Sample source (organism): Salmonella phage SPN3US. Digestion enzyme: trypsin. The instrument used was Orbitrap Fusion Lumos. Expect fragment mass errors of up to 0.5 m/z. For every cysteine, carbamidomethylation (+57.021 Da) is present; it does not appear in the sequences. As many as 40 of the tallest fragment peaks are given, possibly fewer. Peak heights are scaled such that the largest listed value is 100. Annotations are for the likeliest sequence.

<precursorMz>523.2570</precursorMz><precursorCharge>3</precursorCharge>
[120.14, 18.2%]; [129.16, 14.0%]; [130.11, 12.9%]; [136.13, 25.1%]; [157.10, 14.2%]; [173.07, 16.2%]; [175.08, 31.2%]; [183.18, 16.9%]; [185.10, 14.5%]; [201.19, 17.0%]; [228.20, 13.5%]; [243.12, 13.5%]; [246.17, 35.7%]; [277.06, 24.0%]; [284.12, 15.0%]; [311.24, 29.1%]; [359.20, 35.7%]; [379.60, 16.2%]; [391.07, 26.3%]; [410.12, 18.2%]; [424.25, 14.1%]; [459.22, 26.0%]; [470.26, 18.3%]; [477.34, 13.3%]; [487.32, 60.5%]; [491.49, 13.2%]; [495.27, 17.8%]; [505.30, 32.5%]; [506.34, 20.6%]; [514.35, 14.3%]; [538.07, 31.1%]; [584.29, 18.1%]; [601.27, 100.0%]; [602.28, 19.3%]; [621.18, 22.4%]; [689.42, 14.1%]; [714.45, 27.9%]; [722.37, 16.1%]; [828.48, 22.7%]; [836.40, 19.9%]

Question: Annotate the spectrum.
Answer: y(1)+ (175.08); y(2)+ (246.17); y(3)+ (359.20); y(4)+ (487.32); y(5)+ (601.27); y(6)+ (714.45); y(7)+ (828.48); b(2)+ (277.06); b(3)+ (391.07); b(4)+ (538.07); y(1)-H2O+ (157.10); y(4)-NH3+ (470.26); y(5)-NH3+ (584.29); b(5)-H2O+ (621.18); immonium F (120.14); y(5)+ isotope (602.28)

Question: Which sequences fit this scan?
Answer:
1) M(ox)ENFTTNLNQLAR - 0.99